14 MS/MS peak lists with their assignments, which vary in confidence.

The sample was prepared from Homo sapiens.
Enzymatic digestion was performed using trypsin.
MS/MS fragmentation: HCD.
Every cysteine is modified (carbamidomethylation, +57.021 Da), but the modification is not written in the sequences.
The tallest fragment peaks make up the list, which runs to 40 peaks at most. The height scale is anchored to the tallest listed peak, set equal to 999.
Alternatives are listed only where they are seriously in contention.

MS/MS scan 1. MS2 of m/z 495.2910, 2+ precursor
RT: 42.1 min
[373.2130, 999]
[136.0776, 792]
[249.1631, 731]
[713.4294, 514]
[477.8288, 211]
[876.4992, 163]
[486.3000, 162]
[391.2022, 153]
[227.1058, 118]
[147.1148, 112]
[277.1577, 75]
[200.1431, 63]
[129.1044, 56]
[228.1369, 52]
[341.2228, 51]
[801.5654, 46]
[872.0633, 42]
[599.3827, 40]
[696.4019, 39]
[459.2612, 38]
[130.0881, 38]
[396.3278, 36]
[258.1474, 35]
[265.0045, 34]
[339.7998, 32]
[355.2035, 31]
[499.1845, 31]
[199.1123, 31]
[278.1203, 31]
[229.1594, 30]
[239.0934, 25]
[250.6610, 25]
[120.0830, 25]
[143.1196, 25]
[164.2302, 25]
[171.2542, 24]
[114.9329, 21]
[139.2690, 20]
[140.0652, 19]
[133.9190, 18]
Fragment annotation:
147.1148,y1 +K
373.2130,y3 +PE
486.3000,y4 +L
599.3827,y5 +L
713.4294,y6 +N
876.4992,y7 +Y
277.1577,b2 +LY
391.2022,b3 +N
129.1044,y1-H2O
130.0881,y1-NH3
258.1474,y2-H2O
355.2035,y3-H2O
696.4019,y6-NH3
249.1631,a2
199.1123,int(PE-CO)
200.1431,int(NL-CO)
227.1058,int(PE)
228.1369,int(NL)
341.2228,int(NLL)
136.0776,Y immonium
Leading candidate: LYNLLPEK
Assignment confidence: secure
Modifications: none; Monoisotopic mass: 988.5593 Da; Error: +8.2 ppm; Protein's organism: Homo sapiens; Residues whose order the peaks leave open: P6-E7

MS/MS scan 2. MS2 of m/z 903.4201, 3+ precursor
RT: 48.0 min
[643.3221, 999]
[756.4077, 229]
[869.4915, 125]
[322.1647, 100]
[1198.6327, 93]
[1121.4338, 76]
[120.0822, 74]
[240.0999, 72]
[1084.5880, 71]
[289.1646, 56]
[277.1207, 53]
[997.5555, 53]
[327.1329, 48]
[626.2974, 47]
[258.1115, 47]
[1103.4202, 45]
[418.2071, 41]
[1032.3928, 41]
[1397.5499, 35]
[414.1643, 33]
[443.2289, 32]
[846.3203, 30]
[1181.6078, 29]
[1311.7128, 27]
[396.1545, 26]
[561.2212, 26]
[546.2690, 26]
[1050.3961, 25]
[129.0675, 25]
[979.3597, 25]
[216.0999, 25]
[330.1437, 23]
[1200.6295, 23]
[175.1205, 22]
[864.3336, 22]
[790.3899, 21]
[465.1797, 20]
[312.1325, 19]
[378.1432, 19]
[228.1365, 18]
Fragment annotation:
175.1205,y1 +R
289.1646,y2 +N
418.2071,y3 +E
546.2690,y4 +Q
643.3221,y5 +P
322.1647,y5^2+
756.4077,y6 +L
869.4915,y7 +L
997.5555,y8 +Q
1084.5880,y9 +S
1198.6327,y10 +N
1311.7128,y11 +L
258.1115,b2 +EQ
864.3336,b8
979.3597,b9 +D
1050.3961,b10 +A
1121.4338,b11 +A
1397.5499,b13 +FE
626.2974,y5-NH3
1181.6078,y10-NH3
240.0999,b2-H2O
327.1329,b3-H2O
414.1643,b4-H2O
846.3203,b8-H2O
1032.3928,b10-H2O
1103.4202,b11-H2O
216.0999,int(QS)
228.1365,int(LN)
277.1207,int(FE)
312.1325,int(NSQ-H2O)
330.1437,int(NSQ)
443.2289,int(LNSQ)
120.0822,F immonium
Leading candidate: EQSSSEDTDAAFELNSQLLPQENR
Assignment confidence: secure
Modifications: none; Monoisotopic mass: 2707.2209 Da; Error: +6.5 ppm; Protein's organism: Homo sapiens; Residues whose order the peaks leave open: E1-Q2, S3-T8, F12-E13

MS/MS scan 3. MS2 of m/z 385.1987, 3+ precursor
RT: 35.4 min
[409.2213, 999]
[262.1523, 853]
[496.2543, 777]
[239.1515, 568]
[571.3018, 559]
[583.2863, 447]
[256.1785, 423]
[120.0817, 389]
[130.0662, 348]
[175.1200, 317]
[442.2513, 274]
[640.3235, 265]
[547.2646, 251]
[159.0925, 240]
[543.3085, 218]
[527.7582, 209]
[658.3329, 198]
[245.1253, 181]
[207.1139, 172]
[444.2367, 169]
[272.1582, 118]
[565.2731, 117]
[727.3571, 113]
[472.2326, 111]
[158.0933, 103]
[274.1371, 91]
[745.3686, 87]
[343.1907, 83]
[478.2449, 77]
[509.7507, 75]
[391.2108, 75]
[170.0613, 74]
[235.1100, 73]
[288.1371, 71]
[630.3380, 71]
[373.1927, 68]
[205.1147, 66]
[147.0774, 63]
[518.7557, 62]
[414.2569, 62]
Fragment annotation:
175.1200,y1 +R
262.1523,y2 +S
409.2213,y3 +F
205.1147,y3^2+
496.2543,y4 +S
583.2863,y5 +S
527.7582,y8^2+ +RWE
256.1785,b2 +VR
571.3018,b4 +WE
658.3329,b5 +S
745.3686,b6 +S
158.0933,y1-NH3
245.1253,y2-NH3
391.2108,y3-H2O
478.2449,y4-H2O
565.2731,y5-H2O
518.7557,y8-H2O^2+
239.1515,b2-NH3
640.3235,b5-H2O
727.3571,b6-H2O
543.3085,a4
630.3380,a5
207.1139,int(SF-CO)
235.1100,int(SF)
343.1907,int(RW)
472.2326,int(RWE)
120.0817,F immonium
159.0925,W immonium
Leading candidate: VRWESSFSR
Assignment confidence: secure
Modifications: none; Monoisotopic mass: 1152.5676 Da; Error: +5.8 ppm; Protein's organism: Homo sapiens; Residues whose order the peaks leave open: W3-E4

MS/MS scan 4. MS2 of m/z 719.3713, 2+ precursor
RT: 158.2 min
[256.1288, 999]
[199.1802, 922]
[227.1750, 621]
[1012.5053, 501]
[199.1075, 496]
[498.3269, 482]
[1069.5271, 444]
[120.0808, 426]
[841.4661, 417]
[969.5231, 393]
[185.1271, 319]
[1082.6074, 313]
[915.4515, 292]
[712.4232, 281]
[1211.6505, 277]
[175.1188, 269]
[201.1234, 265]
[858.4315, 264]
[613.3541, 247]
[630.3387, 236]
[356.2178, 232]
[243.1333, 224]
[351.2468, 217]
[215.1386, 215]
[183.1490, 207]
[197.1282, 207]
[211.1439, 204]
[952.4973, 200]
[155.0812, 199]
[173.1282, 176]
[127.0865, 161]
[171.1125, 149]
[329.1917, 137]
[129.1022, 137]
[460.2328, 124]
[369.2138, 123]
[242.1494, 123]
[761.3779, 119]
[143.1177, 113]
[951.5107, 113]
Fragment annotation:
175.1188,y1 +R
329.1917,y3 +GP
460.2328,y4 +M
630.3387,y6 +GL
761.3779,y7 +M
858.4315,y8 +P
915.4515,y9 +G
1012.5053,y10 +P
1069.5271,y11 +G
199.1075,b2 +(ac)-GV
256.1288,b3 +G
369.2138,b4 +L
171.1125,a2
Leading candidate: (ac)-GVGLGPGPMGLMGPR
Assignment confidence: secure
Modifications: acetylation on the N-terminus; Monoisotopic mass: 1436.7268 Da; Error: +0.8 ppm; Protein's organism: Homo sapiens; Residues whose order the peaks leave open: G1-V2, G10-L11, G13-P14

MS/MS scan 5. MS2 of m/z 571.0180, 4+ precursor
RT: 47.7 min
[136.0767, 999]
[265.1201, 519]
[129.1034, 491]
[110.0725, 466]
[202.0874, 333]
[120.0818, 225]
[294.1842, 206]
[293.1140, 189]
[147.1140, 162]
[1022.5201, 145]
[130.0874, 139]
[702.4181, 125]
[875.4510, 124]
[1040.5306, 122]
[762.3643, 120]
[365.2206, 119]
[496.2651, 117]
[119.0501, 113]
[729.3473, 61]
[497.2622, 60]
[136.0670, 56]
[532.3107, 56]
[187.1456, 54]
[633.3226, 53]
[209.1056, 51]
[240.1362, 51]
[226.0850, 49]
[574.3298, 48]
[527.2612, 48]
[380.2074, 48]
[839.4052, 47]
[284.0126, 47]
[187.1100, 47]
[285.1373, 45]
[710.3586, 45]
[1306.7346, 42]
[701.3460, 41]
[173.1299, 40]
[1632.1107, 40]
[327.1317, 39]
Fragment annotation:
147.1140,y1 +K
294.1842,y2 +F
365.2206,y3 +A
496.2651,y4 +M
633.3226,y5 +H
762.3643,y6 +E
875.4510,y7 +L
1022.5201,y8 +F
293.1140,b2 +YE
129.1034,y1-H2O
130.0874,y1-NH3
265.1201,a2
209.1056,int(AH)
285.1373,int(HF)
527.2612,int(HFLE)
110.0725,H immonium
120.0818,F immonium
136.0767,Y immonium
Leading candidate: YENEKNN(deam)GTAHFLEHMAFK
Assignment confidence: favoured
Competing matches: YENEKN(deam)NGTAHFLEHMAFK - outside chance; YEN(deam)EKNNGTAHFLEHMAFK - outside chance
The fragments leave the site open.
Protein's organism: Homo sapiens

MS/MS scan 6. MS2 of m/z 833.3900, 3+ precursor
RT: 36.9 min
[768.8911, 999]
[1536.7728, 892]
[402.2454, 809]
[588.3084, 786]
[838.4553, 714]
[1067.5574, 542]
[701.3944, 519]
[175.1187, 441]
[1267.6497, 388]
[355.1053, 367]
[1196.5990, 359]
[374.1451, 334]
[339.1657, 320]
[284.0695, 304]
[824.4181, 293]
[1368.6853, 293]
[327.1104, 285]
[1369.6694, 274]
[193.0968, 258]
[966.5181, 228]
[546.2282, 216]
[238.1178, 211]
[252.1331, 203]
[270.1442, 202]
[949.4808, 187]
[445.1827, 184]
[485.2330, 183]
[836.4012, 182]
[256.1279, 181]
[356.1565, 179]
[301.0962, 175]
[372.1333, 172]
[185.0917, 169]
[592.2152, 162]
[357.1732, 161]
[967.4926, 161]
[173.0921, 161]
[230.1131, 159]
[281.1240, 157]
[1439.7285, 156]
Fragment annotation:
175.1187,y1 +R
402.2454,y3 +QV
588.3084,y5 +AD
701.3944,y6 +I
838.4553,y7 +H
966.5181,y8 +Q
1067.5574,y9 +T
1196.5990,y10 +E
1267.6497,y11 +A
1368.6853,y12 +T
1439.7285,y13 +A
1536.7728,y14 +P
768.8911,y14^2+
949.4808,y8-NH3
173.0921,int(AT)
185.0917,int(PS)
230.1131,int(TQ)
238.1178,int(APS-H2O)
252.1331,int(PAT-H2O)
256.1279,int(APS)
270.1442,int(PAT)
485.2330,int(PSATQ)
Leading candidate: (ac)-M(ox)CGAPSATQPATAETQHIADQVR
Assignment confidence: secure
Modifications: acetylation on the N-terminus and oxidation on M1; Monoisotopic mass: 2497.1326 Da; Error: +6.2 ppm; Protein's organism: Homo sapiens; Residues whose order the peaks leave open: M1-Q9, A19-D20, Q21-V22

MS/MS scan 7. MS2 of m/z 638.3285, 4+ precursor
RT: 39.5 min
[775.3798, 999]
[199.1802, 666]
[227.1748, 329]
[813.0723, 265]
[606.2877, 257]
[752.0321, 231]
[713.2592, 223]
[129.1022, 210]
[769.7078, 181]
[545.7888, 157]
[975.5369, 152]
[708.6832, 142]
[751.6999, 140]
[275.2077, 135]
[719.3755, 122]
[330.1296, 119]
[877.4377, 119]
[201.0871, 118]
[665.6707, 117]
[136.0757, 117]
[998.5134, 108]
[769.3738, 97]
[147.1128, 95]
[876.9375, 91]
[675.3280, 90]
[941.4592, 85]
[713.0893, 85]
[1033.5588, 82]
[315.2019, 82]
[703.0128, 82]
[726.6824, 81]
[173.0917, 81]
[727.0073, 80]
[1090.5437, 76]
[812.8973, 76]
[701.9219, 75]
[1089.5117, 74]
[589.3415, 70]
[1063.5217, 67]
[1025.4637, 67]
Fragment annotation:
147.1128,y1 +K
275.2077,y2 +K
1033.5588,y8
545.7888,y9^2+ +G
675.3280,y12^2+ +GSD
812.8973,y14^2+ +FQ
876.9375,y15^2+ +K
941.4592,y16^2+ +E
665.6707,y17^3+ +I
708.6832,y18^3+ +E
751.6999,y19^3+ +E
775.3798,y20^3+ +A
813.0723,y21^3+ +L
227.1748,b2 +LL
129.1022,y1-H2O
199.1802,a2
173.0917,int(AE-CO)
201.0871,int(AE)
330.1296,int(AEE)
752.0321,y19^3+ iso1
877.4377,y15^2+ iso1
Leading candidate: LLAEEIEKFQGSDGKKEDEEKK
Assignment confidence: secure
Modifications: none; Monoisotopic mass: 2549.2861 Da; Error: -0.5 ppm; Protein's organism: Homo sapiens; Residues whose order the peaks leave open: F9-Q10, G11-D13, K15-E20

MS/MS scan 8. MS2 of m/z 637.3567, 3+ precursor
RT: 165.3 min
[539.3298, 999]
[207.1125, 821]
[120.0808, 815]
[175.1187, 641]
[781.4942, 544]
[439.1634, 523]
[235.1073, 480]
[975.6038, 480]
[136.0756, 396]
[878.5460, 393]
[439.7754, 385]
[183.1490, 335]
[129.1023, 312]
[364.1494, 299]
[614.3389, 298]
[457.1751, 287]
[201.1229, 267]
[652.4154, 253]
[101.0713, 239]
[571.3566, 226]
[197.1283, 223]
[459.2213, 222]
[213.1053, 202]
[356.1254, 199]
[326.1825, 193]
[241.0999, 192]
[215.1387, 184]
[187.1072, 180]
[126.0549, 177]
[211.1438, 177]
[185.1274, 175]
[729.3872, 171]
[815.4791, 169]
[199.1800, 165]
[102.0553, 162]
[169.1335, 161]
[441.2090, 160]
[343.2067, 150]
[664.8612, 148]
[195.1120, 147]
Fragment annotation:
175.1187,y1 +R
571.3566,y5
781.4942,y7 +PI
878.5460,y8 +P
439.7754,y8^2+
975.6038,y9 +P
235.1073,b2 +SF
364.1494,b3 +E
459.2213,b4-H2O
207.1125,a2
169.1335,int(PV-CO)
183.1490,int(LP-CO)
195.1120,int(PP)
197.1283,int(PV)
201.1229,int(LS)
211.1438,int(LP)
102.0553,E immonium
120.0808,F immonium
136.0756,Y immonium
Leading candidate: SFELPPYTPPPILSPVR
Assignment confidence: probable
Modifications: none; Monoisotopic mass: 1909.0349 Da; Error: +7.0 ppm; Protein's organism: Homo sapiens; Residues whose order the peaks leave open: S1-F2, L4-T8, P11-I12, L13-V16

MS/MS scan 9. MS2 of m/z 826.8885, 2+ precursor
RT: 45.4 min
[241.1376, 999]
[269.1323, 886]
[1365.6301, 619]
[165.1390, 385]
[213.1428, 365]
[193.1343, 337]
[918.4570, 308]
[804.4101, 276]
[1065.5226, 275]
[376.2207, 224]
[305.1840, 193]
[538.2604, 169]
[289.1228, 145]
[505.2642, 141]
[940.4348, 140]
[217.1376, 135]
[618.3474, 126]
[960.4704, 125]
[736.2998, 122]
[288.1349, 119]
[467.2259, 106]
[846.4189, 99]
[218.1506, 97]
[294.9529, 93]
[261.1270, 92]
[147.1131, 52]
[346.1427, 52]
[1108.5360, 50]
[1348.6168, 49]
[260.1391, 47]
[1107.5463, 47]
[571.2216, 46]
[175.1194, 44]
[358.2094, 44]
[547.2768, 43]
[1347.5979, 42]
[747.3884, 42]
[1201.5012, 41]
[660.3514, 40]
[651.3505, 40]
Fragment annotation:
147.1131,y1 +K
218.1506,y2 +A
305.1840,y3 +S
376.2207,y4 +A
505.2642,y5 +E
618.3474,y6 +L
747.3884,y7 +E
804.4101,y8 +G
918.4570,y9 +N
1065.5226,y10 +F
1365.6301,y13 +GDQ
288.1349,b2 +(carb)-ML
358.2094,y4-H2O
1348.6168,y13-NH3
571.2216,b5-NH3
260.1391,a2
Leading candidate: (carb)-MLGDQFNGELEASAK
Assignment confidence: secure
Modifications: carbamylation on the N-terminus; Monoisotopic mass: 1651.7512 Da; Error: +6.8 ppm; Protein's organism: Homo sapiens; Residues whose order the peaks leave open: M1-L2, G3-Q5

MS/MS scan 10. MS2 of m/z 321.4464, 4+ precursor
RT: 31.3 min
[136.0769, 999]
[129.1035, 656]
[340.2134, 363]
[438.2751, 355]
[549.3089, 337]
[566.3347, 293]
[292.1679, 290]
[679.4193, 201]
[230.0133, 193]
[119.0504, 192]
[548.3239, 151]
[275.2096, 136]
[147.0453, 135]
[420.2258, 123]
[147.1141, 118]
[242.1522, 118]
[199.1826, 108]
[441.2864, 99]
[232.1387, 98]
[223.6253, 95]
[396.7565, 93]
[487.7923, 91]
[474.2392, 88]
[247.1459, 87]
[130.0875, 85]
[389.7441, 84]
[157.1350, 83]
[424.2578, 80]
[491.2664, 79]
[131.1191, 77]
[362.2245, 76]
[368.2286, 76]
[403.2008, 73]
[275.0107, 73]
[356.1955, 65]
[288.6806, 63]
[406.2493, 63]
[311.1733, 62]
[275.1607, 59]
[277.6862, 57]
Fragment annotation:
147.1141,y1 +K
275.2096,y2 +K
438.2751,y3 +Y
566.3347,y4 +Q
679.4193,y5 +L
340.2134,y5^2+
396.7565,y6^2+ +L
292.1679,b2 +YK
420.2258,b3 +Q
491.2664,b4 +A
129.1035,y1-H2O
130.0875,y1-NH3
548.3239,y4-H2O
549.3089,y4-NH3
275.1607,y4-NH3^2+
487.7923,y8-NH3^2+
403.2008,b3-NH3
474.2392,b4-NH3
242.1522,int(LQ)
441.2864,int(KQAL)
136.0769,Y immonium
Leading candidate: YKQALLQYKK
Assignment confidence: secure
Modifications: none; Monoisotopic mass: 1281.7445 Da; Error: +9.3 ppm; Protein's organism: Homo sapiens; Residues whose order the peaks leave open: Y1-K2

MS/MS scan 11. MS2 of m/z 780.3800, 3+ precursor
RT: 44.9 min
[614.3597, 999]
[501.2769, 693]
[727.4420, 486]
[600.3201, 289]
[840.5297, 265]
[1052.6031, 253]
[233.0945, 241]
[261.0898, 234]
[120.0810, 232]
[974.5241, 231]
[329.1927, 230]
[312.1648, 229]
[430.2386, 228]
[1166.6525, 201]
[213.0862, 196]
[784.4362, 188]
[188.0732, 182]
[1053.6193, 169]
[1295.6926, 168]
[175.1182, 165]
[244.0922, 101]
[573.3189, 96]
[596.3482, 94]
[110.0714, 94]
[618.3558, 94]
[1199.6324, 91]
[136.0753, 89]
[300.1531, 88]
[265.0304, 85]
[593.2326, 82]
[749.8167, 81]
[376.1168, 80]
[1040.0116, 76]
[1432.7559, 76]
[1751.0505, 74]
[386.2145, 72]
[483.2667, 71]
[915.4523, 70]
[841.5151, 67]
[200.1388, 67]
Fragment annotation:
175.1182,y1 +R
329.1927,y3 +PG
430.2386,y4 +T
501.2769,y5 +A
614.3597,y6 +I
727.4420,y7 +I
840.5297,y8 +I
1052.6031,y10 +PD
1166.6525,y11 +N
1295.6926,y12 +E
1432.7559,y13 +H
261.0898,b2 +ME
376.1168,b3 +D
312.1648,y3-NH3
483.2667,y5-H2O
596.3482,y6-H2O
233.0945,a2
213.0862,int(PD)
244.0922,int(EN)
110.0714,H immonium
120.0810,F immonium
Leading candidate: MEDQ(deam)FAALHENPDIIIATPGR
Assignment confidence: probable
Competing matches: MEDQFAALHENPDIIIATPGR as its M+1 isotope - outside chance
The extra dalton could be deamidation or an isotope peak.
Modifications: deamidation on Q4; Monoisotopic mass: 2338.1263 Da; Error: -3.5 ppm; Protein's organism: Homo sapiens; Residues whose order the peaks leave open: M1-E2, Q4-L8, P12-D13, P19-G20

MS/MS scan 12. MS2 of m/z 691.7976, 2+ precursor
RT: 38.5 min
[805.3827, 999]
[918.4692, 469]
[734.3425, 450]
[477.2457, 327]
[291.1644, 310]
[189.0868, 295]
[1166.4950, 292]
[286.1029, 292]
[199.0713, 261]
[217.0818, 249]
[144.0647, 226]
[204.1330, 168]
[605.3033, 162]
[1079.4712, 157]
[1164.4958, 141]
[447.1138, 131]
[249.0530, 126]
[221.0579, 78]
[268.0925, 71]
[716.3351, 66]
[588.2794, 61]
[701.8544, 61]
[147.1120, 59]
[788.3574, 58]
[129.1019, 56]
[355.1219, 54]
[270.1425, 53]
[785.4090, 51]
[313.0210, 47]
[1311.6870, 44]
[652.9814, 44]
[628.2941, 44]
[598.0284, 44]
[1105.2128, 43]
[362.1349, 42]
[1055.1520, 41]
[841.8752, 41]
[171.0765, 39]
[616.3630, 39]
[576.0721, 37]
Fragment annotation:
147.1120,y1 +K
204.1330,y2 +G
291.1644,y3 +S
477.2457,y4 +W
605.3033,y5 +Q
734.3425,y6 +E
805.3827,y7 +A
918.4692,y8 +L
217.0818,b2 +DT
129.1019,y1-H2O
588.2794,y5-NH3
716.3351,y6-H2O
788.3574,y7-NH3
199.0713,b2-H2O
286.1029,b3-H2O
189.0868,a2
Leading candidate: DTSCLAEQWSGK as its M+1 isotope
Assignment confidence: probable
Modifications: only the fixed ones; Monoisotopic mass: 1380.5980 Da; Protein's organism: Homo sapiens; Residues whose order the peaks leave open: D1-T2, S3-C4

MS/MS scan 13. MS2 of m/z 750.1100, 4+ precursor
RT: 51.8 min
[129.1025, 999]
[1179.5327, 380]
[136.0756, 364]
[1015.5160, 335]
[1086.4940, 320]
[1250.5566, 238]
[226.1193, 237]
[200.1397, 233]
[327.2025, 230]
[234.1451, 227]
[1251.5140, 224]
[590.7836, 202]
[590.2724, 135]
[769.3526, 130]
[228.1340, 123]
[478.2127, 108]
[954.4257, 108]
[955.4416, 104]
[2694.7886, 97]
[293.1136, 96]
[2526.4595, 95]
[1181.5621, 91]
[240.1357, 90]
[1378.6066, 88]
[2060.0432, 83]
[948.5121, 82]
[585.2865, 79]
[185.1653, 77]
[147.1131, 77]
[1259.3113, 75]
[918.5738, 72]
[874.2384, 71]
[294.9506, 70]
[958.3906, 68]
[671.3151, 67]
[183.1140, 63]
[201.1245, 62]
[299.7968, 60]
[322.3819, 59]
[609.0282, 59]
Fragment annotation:
147.1131,y1 +K
234.1451,y2 +S
478.2127,y4 +DE
769.3526,y7 +GPH
954.4257,y9 +GQ
1179.5327,y11 +PQ
590.2724,y11^2+
585.2865,b5
1086.4940,b10
1378.6066,b12 +YE
129.1025,y1-H2O
327.2025,int(VLN)
136.0756,Y immonium
Leading candidate: KPPMMSIDDAYEVLNLPQGQGPHDESK as its M+1 isotope
Assignment confidence: probable
Modifications: none; Monoisotopic mass: 2995.4056 Da; Protein's organism: Homo sapiens; Residues whose order the peaks leave open: K1-M5, S6-A10, Y11-E12, V13-L16, P17-Q18, G19-Q20, G21-H23, D24-E25

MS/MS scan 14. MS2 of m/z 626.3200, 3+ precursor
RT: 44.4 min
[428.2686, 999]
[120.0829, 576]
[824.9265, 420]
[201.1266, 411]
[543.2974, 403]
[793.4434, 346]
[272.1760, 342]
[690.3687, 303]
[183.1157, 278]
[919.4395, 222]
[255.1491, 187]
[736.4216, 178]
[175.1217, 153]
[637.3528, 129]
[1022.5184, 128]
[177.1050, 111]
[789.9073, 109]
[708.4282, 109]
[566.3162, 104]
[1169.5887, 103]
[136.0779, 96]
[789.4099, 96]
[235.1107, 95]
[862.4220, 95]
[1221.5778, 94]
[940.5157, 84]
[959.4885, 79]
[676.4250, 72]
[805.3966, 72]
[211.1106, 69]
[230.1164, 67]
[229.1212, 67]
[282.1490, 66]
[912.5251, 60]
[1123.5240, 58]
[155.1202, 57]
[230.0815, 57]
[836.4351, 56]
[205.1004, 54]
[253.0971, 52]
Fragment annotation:
175.1217,y1 +R
272.1760,y2 +P
428.2686,y4 +GV
543.2974,y5 +D
690.3687,y6 +F
805.3966,y7 +D
862.4220,y8 +G
919.4395,y9 +G
789.4099,y16^2+
824.9265,y17^2+ +A
229.1212,b2 +EV
255.1491,y2-NH3
211.1106,b2-H2O
282.1490,b3-H2O
566.3162,b6-H2O
637.3528,b7-H2O
736.4216,b8-H2O
793.4434,b9-H2O
940.5157,b10-H2O
1169.5887,b13-H2O
201.1266,a2
177.1050,int(GF-CO)
205.1004,int(GF)
230.0815,int(GGD)
120.0829,F immonium
789.9073,y16^2+ iso1
Leading candidate: EVAGARAVGFGGDFDGVPR
Assignment confidence: secure
Modifications: none; Monoisotopic mass: 1875.9228 Da; Error: +8.2 ppm; Protein's organism: Homo sapiens; Residues whose order the peaks leave open: E1-V2, G4-F10, G16-V17